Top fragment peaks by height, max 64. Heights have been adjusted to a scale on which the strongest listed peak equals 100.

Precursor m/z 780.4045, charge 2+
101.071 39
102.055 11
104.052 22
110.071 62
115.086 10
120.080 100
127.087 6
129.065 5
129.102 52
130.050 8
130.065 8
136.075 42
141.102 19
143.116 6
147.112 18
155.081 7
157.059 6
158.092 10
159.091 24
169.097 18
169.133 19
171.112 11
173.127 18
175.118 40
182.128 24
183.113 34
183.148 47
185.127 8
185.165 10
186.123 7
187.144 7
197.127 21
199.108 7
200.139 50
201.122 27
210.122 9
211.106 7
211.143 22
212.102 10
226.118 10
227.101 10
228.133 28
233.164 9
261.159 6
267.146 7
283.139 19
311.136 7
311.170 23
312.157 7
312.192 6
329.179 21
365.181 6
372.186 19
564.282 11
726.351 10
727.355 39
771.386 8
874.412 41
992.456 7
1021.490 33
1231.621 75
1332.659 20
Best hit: QVTPLFFYFQNR, 99%
Calculated mass: 1558.7932 Da
Mass error: +0.8 ppm
Bonds covered: 7 of 11
Taxon: Mus musculus
Observed mass: 1558.794 Da
Assignments: {"101.071": "a1", "120.080": "imm(F)", "136.075": "imm(Y)", "158.092": "y1-NH3", "171.112": "TP-CO internal", "173.127": "VT-CO internal", "175.118": "y1", "183.113": "VT-H2O internal", "183.148": "PL-CO internal", "199.108": "TP internal", "200.139": "a2", "201.122": "VT internal", "210.122": "b2-H2O", "211.106": "b2-NH3", "211.143": "PL internal", "228.133": "b2", "233.164": "LF-CO internal", "261.159": "LF internal", "311.136": "FY internal", "311.170": "b3-H2O", "312.157": "b3-NH3", "312.192": "TPL internal", "329.179": "b3", "564.282": "y4", "727.355": "y5", "771.386": "precursor-H2O++", "874.412": "y6", "1021.490": "y7", "1231.621": "y9", "1332.659": "y10"}

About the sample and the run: Biological source: Mus musculus. Proteomic profiling of small extracellular vesicles secreted by maturing osteoclasts differentiated from the mouse RAW264.7 cell line with RANKL and M-CSF. A single run of the vesicle fraction was analyzed to catalogue vesicle proteins. Experimental condition: strain: RAW264.7; material: small extracellular vesicles from maturing osteoclasts; treatment: RANKL 100 ng/mL and M-CSF 10 ng/mL; medium: alpha-MEM with 10% FBS; extract: 100,000 g pellet, tryptic digest. The proteins were cleaved with trypsin. Tandem mass spectra were obtained on Q Exactive.